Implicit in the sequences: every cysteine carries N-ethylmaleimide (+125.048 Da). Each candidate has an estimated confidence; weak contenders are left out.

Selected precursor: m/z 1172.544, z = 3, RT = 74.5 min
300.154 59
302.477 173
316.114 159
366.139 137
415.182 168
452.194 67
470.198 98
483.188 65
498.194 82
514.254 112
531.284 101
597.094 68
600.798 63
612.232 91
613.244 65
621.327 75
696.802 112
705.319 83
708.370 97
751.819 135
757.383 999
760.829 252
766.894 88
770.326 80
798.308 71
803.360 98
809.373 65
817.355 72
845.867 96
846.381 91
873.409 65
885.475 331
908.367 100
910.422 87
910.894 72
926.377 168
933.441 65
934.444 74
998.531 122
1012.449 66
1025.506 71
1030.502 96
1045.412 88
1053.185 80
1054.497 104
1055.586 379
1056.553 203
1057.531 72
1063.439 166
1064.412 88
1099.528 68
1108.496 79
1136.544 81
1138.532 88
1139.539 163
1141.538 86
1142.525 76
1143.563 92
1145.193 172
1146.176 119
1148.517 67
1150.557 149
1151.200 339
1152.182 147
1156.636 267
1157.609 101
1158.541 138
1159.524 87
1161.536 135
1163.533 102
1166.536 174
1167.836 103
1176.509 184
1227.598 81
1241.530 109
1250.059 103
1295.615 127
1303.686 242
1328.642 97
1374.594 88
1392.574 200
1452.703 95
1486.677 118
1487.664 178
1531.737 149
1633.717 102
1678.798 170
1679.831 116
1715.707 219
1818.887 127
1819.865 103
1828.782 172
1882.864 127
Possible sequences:
#1 EGSSHNWQHITDQIGM[+15.9949]FCFTGLKPEQVER (99%)
Mods: oxidation on M16; Elemental formula: C153H227N43O49S2; Monoisotopic mass: 3514.6034 Da; Bonds covered: 18 of 28; Protein's organism: Rattus norvegicus; Measured neutral mass: 3514.610 Da
Peak annotations: 757.383 y6, 1055.586 y9, 1151.200 precursor-CH4SO^3+, 885.475 y7, 1156.636 y10, 760.829 b13^2+, 1303.686 y11, 1392.574 b12, 1176.509 b10, 1166.536 precursor-H2O^3+, 1678.798 y13, 926.377 b8, 1063.439 b9, 1531.737 y12, 751.819 b13-H2O^2+, 1161.536 y19-H2O^2+, 1882.864 y15, 1295.615 y21^2+, 696.802 b12^2+, 514.254 y4-NH3, 1633.717 b14, 531.284 y4, 908.367 b8-H2O, 470.198 a5, 845.867 b15^2+, 1452.703 y23^2+, 612.232 b6, 1374.594 b12-H2O, 1045.412 b9-H2O, 498.194 b5, 817.355 b14^2+, 910.894 b16-NH3^2+, 798.308 b7, 1148.517 a10, 933.441 y15-NH3^2+

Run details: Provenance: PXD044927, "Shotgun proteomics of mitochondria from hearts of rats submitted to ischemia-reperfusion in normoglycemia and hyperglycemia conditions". Sample organism: Rattus norvegicus. Experimental condition: material: cardiac mitochondria; treatment: ex vivo ischemia-reperfusion; medium: hyperglycemic Krebs-Henseleit buffer. Digestion of the proteins employed trypsin. Mass spectrometer: Q Exactive HF.